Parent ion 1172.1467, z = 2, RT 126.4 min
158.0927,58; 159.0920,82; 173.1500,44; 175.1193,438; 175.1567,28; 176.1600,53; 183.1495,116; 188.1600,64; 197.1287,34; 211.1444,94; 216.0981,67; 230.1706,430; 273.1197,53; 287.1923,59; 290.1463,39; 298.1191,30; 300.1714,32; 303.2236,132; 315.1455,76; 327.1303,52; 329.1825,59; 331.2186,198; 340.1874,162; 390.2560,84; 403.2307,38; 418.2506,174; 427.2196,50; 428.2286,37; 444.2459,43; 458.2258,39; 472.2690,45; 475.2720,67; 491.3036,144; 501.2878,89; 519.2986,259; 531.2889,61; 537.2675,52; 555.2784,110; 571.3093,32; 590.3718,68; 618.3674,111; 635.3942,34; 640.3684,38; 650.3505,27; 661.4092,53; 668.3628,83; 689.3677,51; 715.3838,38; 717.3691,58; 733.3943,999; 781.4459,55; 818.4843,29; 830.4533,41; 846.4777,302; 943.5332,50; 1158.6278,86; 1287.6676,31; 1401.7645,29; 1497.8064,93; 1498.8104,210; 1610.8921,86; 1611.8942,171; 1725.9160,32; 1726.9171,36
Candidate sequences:
1) [TMT6plex]-TSTVDLPIESQLLWQLDR	99%
Mods: a TMT 6/10/11-plex tag on the N-terminus; Monoisotopic mass: 2342.2685 Da; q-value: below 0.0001; Protein match: Heat shock 70 kDa protein 4 (Hspa4, Q571M2); Residues: 664-681; Measured neutral mass: 2342.279 Da; Order not shown by the fragments: S10-L12
Ions assigned: 158.0927 = y1-NH3, 159.0920 = imm W, 175.1193 = y1, 183.1495 = int. LP-CO, 211.1444 = int. LP, 216.0981 = int. SQ, 230.1706 = cleaved tag, 273.1197 = y2-NH3, 290.1463 = y2, 300.1714 = int. LW, 303.2236 = a1, 315.1455 = int. WQ, 329.1825 = int. SQL, 331.2186 = b1, 340.1874 = int. PIE, 390.2560 = a2, 403.2307 = y3, 418.2506 = b2, 427.2196 = int. PIES, 428.2286 = int. LWQ, 458.2258 = int. IESQ, 491.3036 = a3, 501.2878 = b3-H2O, 519.2986 = b3, 531.2889 = y4, 555.2784 = int. PIESQ, 571.3093 = y9-NH3²⁺, 590.3718 = a4, 618.3674 = b4, 668.3628 = int. PIESQL, 715.3838 = b5-H2O, 717.3691 = y5, 733.3943 = b5, 818.4843 = a6, 830.4533 = y6, 846.4777 = b6, 943.5332 = b7, 1158.6278 = y9, 1287.6676 = y10, 1497.8064 = y12, 1610.8921 = y13, 1725.9160 = y14, 1726.9171 = y14+i

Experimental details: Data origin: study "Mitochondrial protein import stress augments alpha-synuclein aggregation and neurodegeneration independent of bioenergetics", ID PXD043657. The sample was sourced from Mus musculus. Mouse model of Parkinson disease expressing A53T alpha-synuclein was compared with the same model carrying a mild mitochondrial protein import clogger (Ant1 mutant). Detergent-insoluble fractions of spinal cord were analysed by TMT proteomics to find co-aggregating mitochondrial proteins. The proteins underwent trypsin digestion. The measurements were made on Orbitrap Fusion Lumos.